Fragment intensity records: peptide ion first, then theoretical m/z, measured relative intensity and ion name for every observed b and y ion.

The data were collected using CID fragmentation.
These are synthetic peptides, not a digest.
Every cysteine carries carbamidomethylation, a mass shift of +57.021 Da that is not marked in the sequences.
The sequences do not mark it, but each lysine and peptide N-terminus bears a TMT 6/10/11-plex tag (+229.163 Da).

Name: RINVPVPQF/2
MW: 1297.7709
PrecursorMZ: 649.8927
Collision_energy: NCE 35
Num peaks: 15
294.145 2 y_2
356.737 2 b_4 2+
386.271 2 b_1
391.198 49 y_3
405.263 7 b_5 2+
454.798 13 b_6 2+
499.355 1 b_2
503.324 11 b_7 2+
567.353 59 b_8 2+
587.319 7 y_5
613.398 4 b_3
686.387 1 y_6
712.467 20 b_4
809.519 1 b_5
908.588 100 b_6

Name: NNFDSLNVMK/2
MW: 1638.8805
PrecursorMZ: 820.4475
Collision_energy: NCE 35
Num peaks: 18
344.213 7 b_1
376.276 23 y_1
458.256 8 b_2
507.316 21 y_2
591.823 2 y_8 2+
605.324 9 b_3
606.385 12 y_3
648.845 2 y_9 2+
720.428 100 y_4
807.383 8 b_5
833.512 7 y_5
920.468 87 b_6
1034.510 16 b_7
1035.571 21 y_7
1133.579 17 b_8
1182.639 7 y_8
1264.619 14 b_9
1296.682 7 y_9

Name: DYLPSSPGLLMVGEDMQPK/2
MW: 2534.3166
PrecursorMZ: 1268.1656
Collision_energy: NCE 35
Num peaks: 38
376.276 6 y_1
473.328 91 y_2
508.260 42 b_2
601.387 11 y_3
621.345 100 b_3
632.317 1 y_9 2+
718.397 7 b_4
732.428 46 y_4
773.912 2 y_12 2+
805.429 20 b_5
822.439 6 y_13 2+
847.455 15 y_5
865.955 8 y_14 2+
892.461 49 b_6
909.471 3 y_15 2+
957.997 6 y_16 2+
976.497 8 y_6
989.514 4 b_7
1014.539 6 y_17 2+
1033.519 67 y_7
1046.536 12 b_8
1096.071 1 y_18 2+
1132.587 38 y_8
1159.620 29 b_9
1272.704 9 b_10
1376.712 32 y_10
1403.744 27 b_11
1489.796 6 y_11
1502.813 29 b_12
1546.817 8 y_12
1559.834 5 b_13
1643.870 65 y_13
1688.877 11 b_14
1730.902 17 y_14
1803.904 33 b_15
1817.934 3 y_15
1914.987 92 y_16
1934.944 5 b_16

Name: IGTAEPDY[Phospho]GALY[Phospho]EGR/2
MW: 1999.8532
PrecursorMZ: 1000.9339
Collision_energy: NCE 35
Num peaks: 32
343.254 14 b_1
361.183 6 y_3
400.276 11 b_2
501.323 15 b_3
544.696 7 y_8 2+
572.361 28 b_4
602.210 2 y_9 2+
604.213 19 y_4
650.736 2 y_10 2+
701.403 100 b_5
715.257 3 y_11 2+
717.297 9 y_5
788.334 9 y_6
798.456 6 b_6
801.300 7 y_13 2+
829.810 5 y_14 2+
845.355 17 y_7
913.483 69 b_7
1088.385 72 y_8
1156.512 7 b_8
1203.412 14 y_9
1213.534 6 b_9
1284.571 9 b_10
1300.465 98 y_10
1397.655 12 b_11
1429.507 4 y_11
1500.544 8 y_12
1601.592 5 y_13
1640.685 12 b_12
1658.614 11 y_14
1769.727 5 b_13
1826.749 3 b_14

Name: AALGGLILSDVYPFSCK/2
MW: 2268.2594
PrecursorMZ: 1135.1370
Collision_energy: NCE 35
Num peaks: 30
372.244 8 b_2
376.276 6 y_1
485.328 11 b_3
536.306 9 y_2
542.350 9 b_4
599.371 23 b_5
623.338 11 y_3
712.456 44 b_6
770.407 4 y_4
825.540 45 b_7
867.460 100 y_5
938.624 31 b_8
985.037 1 y_16 2+
1025.656 11 b_9
1030.523 39 y_6
1140.683 25 b_10
1239.751 28 b_11
1244.618 16 y_8
1331.650 36 y_9
1402.814 32 b_12
1444.734 33 y_10
1557.818 14 y_11
1646.936 3 b_14
1670.902 3 y_12
1727.924 4 y_13
1733.968 1 b_15
1784.945 10 y_14
1893.998 1 b_16
1898.030 3 y_15
1969.067 3 y_16

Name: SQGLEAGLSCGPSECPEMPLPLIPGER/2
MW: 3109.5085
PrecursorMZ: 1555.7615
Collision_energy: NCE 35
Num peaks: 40
445.261 4 b_2
458.236 26 y_4
502.282 6 b_3
571.320 15 y_5
615.366 28 b_4
684.404 15 y_6
744.409 31 b_5
781.457 76 y_7
815.446 49 b_6
862.921 15 y_15 2+
872.468 29 b_7
894.541 4 y_8
939.958 9 y_17 2+
985.552 54 b_8
991.594 100 y_9
1019.973 7 y_18 2+
1072.584 25 b_9
1120.031 10 y_20 2+
1122.634 50 y_10
1148.542 13 y_21 2+
1184.061 21 y_22 2+
1232.614 18 b_10
1248.582 16 y_23 2+
1251.677 6 y_11
1289.636 35 b_11
1305.124 25 y_24 2+
1333.635 22 y_25 2+
1348.729 85 y_12
1386.688 18 b_12
1397.664 9 y_26 2+
1473.720 47 b_13
1508.760 94 y_13
1602.763 51 b_14
1637.803 21 y_14
1724.835 15 y_15
1762.794 38 b_15
1821.887 22 y_16
1859.847 7 b_16
1878.909 28 y_17
1988.889 37 b_17

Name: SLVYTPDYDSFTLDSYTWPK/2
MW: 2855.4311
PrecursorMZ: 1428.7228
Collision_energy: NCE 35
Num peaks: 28
430.286 19 b_2
473.328 88 y_2
529.355 54 b_3
659.408 26 y_3
692.418 66 b_4
760.456 20 y_4
793.466 100 b_5
923.519 11 y_5
926.454 2 y_13 2+
1005.545 55 b_7
1010.551 94 y_6
1083.017 1 y_16 2+
1125.578 26 y_7
1168.609 12 b_8
1238.662 11 y_8
1283.636 74 b_9
1339.710 22 y_9
1370.668 12 b_10
1486.778 10 y_10
1517.736 10 b_11
1573.810 64 y_11
1618.784 9 b_12
1688.837 14 y_12
1731.868 11 b_13
1846.895 60 b_14
1851.900 39 y_13
1933.927 4 b_15
1966.927 5 y_14